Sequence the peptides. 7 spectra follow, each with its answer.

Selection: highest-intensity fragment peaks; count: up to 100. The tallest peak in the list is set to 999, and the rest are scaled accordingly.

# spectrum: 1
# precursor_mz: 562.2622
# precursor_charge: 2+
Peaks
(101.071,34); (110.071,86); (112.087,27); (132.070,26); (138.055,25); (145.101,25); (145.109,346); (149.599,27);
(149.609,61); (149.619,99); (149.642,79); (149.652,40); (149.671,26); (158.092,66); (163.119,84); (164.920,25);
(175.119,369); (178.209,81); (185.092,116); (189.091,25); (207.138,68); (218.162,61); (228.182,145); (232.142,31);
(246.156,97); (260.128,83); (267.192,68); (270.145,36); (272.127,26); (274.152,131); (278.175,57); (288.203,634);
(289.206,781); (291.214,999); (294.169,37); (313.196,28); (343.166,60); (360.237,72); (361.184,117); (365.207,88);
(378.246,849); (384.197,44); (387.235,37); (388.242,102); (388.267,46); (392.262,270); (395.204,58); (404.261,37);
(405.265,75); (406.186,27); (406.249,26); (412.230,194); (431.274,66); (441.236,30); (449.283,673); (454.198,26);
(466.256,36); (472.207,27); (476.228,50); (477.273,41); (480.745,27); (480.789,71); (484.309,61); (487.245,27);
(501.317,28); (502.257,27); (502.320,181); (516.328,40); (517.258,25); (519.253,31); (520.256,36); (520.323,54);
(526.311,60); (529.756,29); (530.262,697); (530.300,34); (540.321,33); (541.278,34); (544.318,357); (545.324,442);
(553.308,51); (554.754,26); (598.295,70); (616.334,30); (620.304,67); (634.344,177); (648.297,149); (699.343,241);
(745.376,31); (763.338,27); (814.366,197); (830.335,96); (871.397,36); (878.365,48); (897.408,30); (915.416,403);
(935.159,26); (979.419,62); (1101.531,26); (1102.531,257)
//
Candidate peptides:
1. [iTRAQ4plex]-TDTGEPM[Oxidation]GR - high, 90%
Modifications: an iTRAQ 4-plex tag on the N-terminus and oxidation on M7 | Formula: C41[13C]3H74N13[15N]O18S | Bonds covered: 6 of 8 | Precursor neutral mass: 1122.510 Da
What each peak is:
* 112.087 = immonium R-NH3
* 145.109 = cleaved tag
* 158.092 = y1-NH3
* 175.119 = y1
* 218.162 = a1
* 232.142 = y2
* 246.156 = b1
* 361.184 = b2
* 412.230 = y4-CH4SO
* 476.228 = y4
* 519.253 = b4
* 530.262 = precursor-CH4SO++
* 598.295 = y6-CH4SO
* 620.304 = a5
* 648.297 = b5
* 699.343 = y7-CH4SO
* 763.338 = y7
* 814.366 = y8-CH4SO
* 878.365 = y8

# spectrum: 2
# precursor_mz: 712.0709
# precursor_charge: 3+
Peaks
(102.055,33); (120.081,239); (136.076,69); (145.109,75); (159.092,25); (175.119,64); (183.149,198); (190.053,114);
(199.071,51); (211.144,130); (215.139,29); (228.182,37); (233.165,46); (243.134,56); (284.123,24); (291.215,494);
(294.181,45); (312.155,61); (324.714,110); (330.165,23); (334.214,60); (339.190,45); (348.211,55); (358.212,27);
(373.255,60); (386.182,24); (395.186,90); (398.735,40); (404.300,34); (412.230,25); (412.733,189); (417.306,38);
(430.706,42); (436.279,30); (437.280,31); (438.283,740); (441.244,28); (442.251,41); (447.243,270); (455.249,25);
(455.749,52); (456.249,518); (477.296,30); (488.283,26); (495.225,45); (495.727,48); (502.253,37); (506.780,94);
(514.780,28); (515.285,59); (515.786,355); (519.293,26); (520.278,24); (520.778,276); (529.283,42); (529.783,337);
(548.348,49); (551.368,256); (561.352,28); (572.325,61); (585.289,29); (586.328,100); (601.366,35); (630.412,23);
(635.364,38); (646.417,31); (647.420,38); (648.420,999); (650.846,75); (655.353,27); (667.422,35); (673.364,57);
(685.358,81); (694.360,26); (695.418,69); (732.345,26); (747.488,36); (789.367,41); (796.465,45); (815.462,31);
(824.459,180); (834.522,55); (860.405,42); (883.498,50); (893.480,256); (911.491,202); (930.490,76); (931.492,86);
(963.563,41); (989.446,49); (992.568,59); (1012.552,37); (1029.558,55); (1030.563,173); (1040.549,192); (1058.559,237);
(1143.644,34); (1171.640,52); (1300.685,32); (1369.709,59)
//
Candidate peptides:
1. [iTRAQ4plex]-K[iTRAQ4plex]MFESFIESVPLFK[iTRAQ4plex] - very high, 99%
Modifications: an iTRAQ 4-plex tag on the N-terminus, an iTRAQ 4-plex tag on K1 and an iTRAQ 4-plex tag on K14 | Formula: C94[13C]9H160N19[15N]3O24S | Bonds covered: 13 of 13 | Precursor neutral mass: 2133.191 Da
What each peak is:
* 102.055 = immonium E
* 120.081 = immonium F
* 145.109 = cleaved tag
* 183.149 = internal-PL-CO
* 211.144 = internal-PL
* 215.139 = internal-IE-CO
* 243.134 = internal-IE
* 291.215 = y1
* 312.155 = internal-IES-H2O
* 324.714 = y4++
* 330.165 = internal-IES
* 348.211 = b3++
* 358.212 = internal-PLF
* 412.733 = b4++
* 417.306 = b1
* 438.283 = y2
* 447.243 = b5-H2O++
* 456.249 = b5++
* 520.778 = b6-H2O++
* 529.783 = b6++
* 548.348 = b2
* 551.368 = y3
* 586.328 = b7++
* 630.412 = y4-H2O
* 648.420 = y4
* 650.846 = b8++
* 667.422 = a3
* 685.358 = b9-H2O++
* 694.360 = b9++
* 695.418 = b3
* 747.488 = y5
* 796.465 = a4
* 824.459 = b4
* 834.522 = y6
* 883.498 = a5
* 893.480 = b5-H2O
* 911.491 = b5
* 963.563 = y7
* 1030.563 = a6
* 1040.549 = b6-H2O
* 1058.559 = b6
* 1143.644 = a7
* 1171.640 = b7
* 1300.685 = b8
* 1369.709 = b9-H2O

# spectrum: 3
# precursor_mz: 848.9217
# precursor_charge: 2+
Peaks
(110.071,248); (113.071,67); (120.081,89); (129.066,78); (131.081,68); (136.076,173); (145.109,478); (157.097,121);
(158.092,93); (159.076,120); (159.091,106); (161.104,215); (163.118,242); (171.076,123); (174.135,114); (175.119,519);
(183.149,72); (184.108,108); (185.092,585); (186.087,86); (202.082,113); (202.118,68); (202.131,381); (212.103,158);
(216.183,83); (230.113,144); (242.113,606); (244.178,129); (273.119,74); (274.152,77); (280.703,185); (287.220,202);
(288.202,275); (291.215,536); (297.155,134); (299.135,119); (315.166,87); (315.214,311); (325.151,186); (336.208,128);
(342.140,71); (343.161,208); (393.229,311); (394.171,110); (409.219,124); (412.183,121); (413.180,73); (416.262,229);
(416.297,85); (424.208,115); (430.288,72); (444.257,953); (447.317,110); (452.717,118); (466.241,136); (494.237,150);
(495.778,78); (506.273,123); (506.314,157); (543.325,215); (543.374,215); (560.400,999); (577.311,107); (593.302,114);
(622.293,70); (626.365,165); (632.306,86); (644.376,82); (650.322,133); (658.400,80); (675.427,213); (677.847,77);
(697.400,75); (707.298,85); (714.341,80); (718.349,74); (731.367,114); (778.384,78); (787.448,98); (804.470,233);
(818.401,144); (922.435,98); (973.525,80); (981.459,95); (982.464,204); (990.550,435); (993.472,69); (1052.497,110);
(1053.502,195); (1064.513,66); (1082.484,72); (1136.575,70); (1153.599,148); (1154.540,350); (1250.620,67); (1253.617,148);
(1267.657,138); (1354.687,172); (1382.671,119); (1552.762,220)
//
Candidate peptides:
1. [Acetyl]-AAGTSNYWEDLRK[iTRAQ4plex] - very high, 99%
Modifications: acetylation on the N-terminus and an iTRAQ 4-plex tag on K13 | Formula: C72[13C]3H113N20[15N]O24 | Bonds covered: 11 of 12 | Precursor neutral mass: 1695.829 Da
What each peak is:
* 136.076 = immonium Y
* 145.109 = cleaved tag
* 157.097 = a2
* 159.091 = immonium W
* 185.092 = b2
* 212.103 = internal-AGT-H2O
* 230.113 = internal-AGT
* 242.113 = b3
* 291.215 = y1
* 315.166 = a4
* 325.151 = b4-H2O
* 343.161 = b4
* 412.183 = b5-H2O
* 430.288 = y2-NH3
* 447.317 = y2
* 495.778 = y6++
* 543.374 = y3-NH3
* 560.400 = y3
* 577.311 = y7++
* 658.400 = y4-NH3
* 675.427 = y4
* 677.847 = y9++
* 707.298 = b7
* 787.448 = y5-NH3
* 804.470 = y5
* 973.525 = y6-NH3
* 990.550 = y6
* 1250.620 = y8-NH3
* 1267.657 = y8
* 1354.687 = y9

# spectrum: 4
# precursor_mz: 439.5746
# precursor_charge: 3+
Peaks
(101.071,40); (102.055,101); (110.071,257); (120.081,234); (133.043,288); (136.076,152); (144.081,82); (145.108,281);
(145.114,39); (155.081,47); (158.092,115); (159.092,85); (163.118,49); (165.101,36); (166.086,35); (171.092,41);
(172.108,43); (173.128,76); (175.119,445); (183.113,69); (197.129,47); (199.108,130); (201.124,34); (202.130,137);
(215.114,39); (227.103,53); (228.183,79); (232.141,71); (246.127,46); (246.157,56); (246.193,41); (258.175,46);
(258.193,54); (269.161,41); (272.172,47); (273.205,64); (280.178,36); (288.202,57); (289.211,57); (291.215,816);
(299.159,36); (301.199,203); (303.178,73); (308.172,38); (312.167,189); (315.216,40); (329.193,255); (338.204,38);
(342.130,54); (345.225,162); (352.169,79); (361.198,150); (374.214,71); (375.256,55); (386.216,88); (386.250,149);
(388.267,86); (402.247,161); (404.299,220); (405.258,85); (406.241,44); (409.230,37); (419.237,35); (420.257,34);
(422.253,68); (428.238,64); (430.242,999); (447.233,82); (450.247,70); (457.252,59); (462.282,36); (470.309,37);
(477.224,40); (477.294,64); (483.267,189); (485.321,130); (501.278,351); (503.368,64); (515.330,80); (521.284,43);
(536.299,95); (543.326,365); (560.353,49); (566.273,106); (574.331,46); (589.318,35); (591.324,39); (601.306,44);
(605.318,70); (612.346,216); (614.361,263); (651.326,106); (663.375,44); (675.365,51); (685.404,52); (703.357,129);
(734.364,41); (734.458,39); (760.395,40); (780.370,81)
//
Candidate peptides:
1. [iTRAQ4plex]-GVEIC[Carbamidomethyl]IATPGR - very high, 99%
Modifications: an iTRAQ 4-plex tag on the N-terminus and carbamidomethylation on C5 | Formula: C53[13C]3H97N16[15N]O17S | Bonds covered: 9 of 10 | Precursor neutral mass: 1315.702 Da
What each peak is:
* 102.055 = immonium E
* 133.043 = immonium C(cam)
* 145.108 = cleaved tag
* 158.092 = y1-NH3
* 165.101 = y3++
* 175.119 = y1
* 202.130 = b1
* 215.114 = y2-NH3
* 232.141 = y2
* 273.205 = a2
* 301.199 = b2
* 312.167 = y3-NH3
* 329.193 = y3
* 402.247 = a3
* 430.242 = b3
* 483.267 = y5-H2O
* 501.278 = y5
* 515.330 = a4
* 543.326 = b4
* 614.361 = y6
* 675.365 = a5
* 703.357 = b5

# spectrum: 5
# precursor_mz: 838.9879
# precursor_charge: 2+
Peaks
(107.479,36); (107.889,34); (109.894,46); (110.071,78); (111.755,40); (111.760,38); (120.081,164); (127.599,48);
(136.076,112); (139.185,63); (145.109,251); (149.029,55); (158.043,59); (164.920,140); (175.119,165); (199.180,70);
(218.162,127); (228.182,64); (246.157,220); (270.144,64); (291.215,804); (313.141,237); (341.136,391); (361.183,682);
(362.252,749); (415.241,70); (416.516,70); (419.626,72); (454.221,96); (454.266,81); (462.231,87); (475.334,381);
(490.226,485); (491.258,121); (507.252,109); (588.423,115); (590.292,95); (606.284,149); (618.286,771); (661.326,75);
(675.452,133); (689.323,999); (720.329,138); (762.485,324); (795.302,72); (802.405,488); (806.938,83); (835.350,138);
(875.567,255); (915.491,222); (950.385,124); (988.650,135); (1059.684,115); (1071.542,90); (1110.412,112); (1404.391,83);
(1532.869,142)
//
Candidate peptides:
1. [iTRAQ4plex]-TDEQALLSSILAK[iTRAQ4plex] - very high, 99%
Modifications: an iTRAQ 4-plex tag on the N-terminus and an iTRAQ 4-plex tag on K13 | Formula: C68[13C]6H129N17[15N]2O24 | Bonds covered: 12 of 12 | Precursor neutral mass: 1675.961 Da
What each peak is:
* 145.109 = cleaved tag
* 218.162 = a1
* 246.157 = b1
* 291.215 = y1
* 361.183 = b2
* 362.252 = y2
* 462.231 = a3
* 475.334 = y3
* 490.226 = b3
* 588.423 = y4
* 590.292 = a4
* 618.286 = b4
* 661.326 = a5
* 675.452 = y5
* 689.323 = b5
* 762.485 = y6
* 802.405 = b6
* 875.567 = y7
* 915.491 = b7
* 988.650 = y8
* 1059.684 = y9
* 1071.542 = b9-H2O

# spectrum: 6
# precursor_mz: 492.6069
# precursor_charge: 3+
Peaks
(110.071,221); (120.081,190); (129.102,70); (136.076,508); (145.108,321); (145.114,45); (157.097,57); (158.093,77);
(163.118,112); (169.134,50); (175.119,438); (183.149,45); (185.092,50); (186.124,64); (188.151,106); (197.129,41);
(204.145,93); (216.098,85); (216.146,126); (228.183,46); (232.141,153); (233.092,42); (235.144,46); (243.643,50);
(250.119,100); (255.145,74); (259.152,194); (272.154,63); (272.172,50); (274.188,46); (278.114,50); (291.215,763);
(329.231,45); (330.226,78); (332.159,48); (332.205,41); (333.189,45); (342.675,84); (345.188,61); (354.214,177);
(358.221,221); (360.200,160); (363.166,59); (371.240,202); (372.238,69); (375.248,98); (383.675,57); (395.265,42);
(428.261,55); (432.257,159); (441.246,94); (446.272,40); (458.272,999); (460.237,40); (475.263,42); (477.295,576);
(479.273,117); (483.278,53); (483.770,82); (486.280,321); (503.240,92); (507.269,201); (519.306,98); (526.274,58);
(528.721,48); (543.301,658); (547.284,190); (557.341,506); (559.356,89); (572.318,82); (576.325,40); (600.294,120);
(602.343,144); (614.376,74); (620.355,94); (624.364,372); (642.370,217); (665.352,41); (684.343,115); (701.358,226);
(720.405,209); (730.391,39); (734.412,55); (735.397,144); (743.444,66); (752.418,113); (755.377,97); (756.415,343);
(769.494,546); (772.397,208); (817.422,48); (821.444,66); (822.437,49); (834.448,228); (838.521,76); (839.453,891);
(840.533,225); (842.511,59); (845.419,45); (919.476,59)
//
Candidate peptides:
1. [iTRAQ4plex]-NVQGVNYVSPVR - very high, 99%
Modifications: an iTRAQ 4-plex tag on the N-terminus | Formula: C62[13C]3H106N19[15N]O19 | Bonds covered: 11 of 11 | Precursor neutral mass: 1474.799 Da
What each peak is:
* 136.076 = immonium Y
* 145.108 = cleaved tag
* 158.093 = y1-NH3
* 175.119 = y1
* 186.124 = y3++
* 259.152 = b1
* 274.188 = y2
* 330.226 = a2
* 354.214 = y3-NH3
* 358.221 = b2
* 371.240 = y3
* 441.246 = y4-NH3
* 458.272 = y4
* 486.280 = b3
* 526.274 = b4-NH3
* 543.301 = b4
* 557.341 = y5
* 614.376 = a5
* 624.364 = b5-H2O
* 642.370 = b5
* 720.405 = y6
* 756.415 = b6
* 817.422 = y7-NH3
* 834.448 = y7
* 919.476 = b7

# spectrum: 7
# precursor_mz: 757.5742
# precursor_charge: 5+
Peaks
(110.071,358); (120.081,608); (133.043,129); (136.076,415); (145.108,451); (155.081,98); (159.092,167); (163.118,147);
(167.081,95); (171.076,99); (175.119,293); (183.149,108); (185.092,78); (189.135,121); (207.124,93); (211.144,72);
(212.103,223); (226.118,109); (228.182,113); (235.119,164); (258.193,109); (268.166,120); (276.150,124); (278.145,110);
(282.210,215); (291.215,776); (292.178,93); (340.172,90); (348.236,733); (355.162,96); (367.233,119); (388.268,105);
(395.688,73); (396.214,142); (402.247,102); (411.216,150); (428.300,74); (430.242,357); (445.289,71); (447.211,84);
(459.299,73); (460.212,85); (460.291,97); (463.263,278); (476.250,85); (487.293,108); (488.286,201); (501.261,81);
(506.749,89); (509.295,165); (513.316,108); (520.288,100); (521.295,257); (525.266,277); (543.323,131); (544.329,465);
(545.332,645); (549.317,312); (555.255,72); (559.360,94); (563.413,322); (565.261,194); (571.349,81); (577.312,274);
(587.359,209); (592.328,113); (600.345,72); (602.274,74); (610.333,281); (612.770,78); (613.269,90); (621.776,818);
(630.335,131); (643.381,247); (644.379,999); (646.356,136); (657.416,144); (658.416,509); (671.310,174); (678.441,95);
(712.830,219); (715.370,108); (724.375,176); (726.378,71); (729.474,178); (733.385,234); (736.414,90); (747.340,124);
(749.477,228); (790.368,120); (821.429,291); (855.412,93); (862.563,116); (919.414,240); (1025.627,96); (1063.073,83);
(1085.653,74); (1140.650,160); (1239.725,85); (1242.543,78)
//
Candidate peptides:
1. [iTRAQ4plex]-NHIHSC[Carbamidomethyl]FSDVTC[Carbamidomethyl]FLLPHPGLQVATSPNFDGK[iTRAQ4plex] - high, 90%
Modifications: an iTRAQ 4-plex tag on the N-terminus, carbamidomethylation on C6, carbamidomethylation on C12 and an iTRAQ 4-plex tag on K31 | Formula: C163[13C]6H255N45[15N]2O48S2 | Bonds covered: 13 of 30 | Precursor neutral mass: 3782.835 Da
What each peak is:
* 110.071 = immonium H
* 120.081 = immonium F
* 133.043 = immonium C(cam)
* 145.108 = cleaved tag
* 268.166 = internal-PGL
* 291.215 = y1
* 348.236 = y2
* 396.214 = b2
* 411.216 = y6++
* 447.211 = b6++
* 463.263 = y3
* 509.295 = b3
* 555.255 = b8-H2O++
* 610.333 = y4
* 612.770 = b9-H2O++
* 613.269 = b9-H2O++ isotope
* 621.776 = b9++
* 630.335 = internal-PHPGLQ
* 646.356 = b4
* 671.310 = b10++
* 712.830 = b11-H2O++
* 715.370 = b5-H2O
* 724.375 = y5
* 733.385 = b5
* 821.429 = y6
* 1242.543 = b9

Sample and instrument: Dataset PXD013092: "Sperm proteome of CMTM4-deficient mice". The sample was prepared from Mus musculus. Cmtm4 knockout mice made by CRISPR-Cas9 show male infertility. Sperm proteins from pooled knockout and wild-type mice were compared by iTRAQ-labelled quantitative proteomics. Experimental condition: material: sperm; itraq mix: Cmtm4 knockout and wild type. The proteins underwent trypsin digestion. Tandem mass spectra were obtained on Q Exactive.